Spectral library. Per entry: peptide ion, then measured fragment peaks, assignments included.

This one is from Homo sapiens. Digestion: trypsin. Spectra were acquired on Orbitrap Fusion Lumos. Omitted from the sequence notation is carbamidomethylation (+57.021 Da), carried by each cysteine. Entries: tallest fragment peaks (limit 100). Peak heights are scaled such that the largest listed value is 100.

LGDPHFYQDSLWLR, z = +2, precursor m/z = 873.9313
147.11 5
166.06 15
175.12 24 y1
178.22 29
183.88 5
193.94 5
207.12 13 int(PH-CO)
216.39 5
235.12 71 int(PH)
246.18 8
254.02 6
257.14 6 int(HF-CO)
271.18 7 y2-NH3
285.14 8 int(HF)
378.18 6
382.19 12 int(PHF)
468.88 6
492.26 12 a5
514.78 8
520.25 11 b5
667.32 15 b6
674.40 26 y5
682.84 38 y10++
687.84 9
731.37 49 y11++
789.43 12 y6
917.49 26 y7
918.51 11
1080.55 84 y8
1227.62 100 y9
1364.67 23 y10
1365.70 8
Match probability: 0.99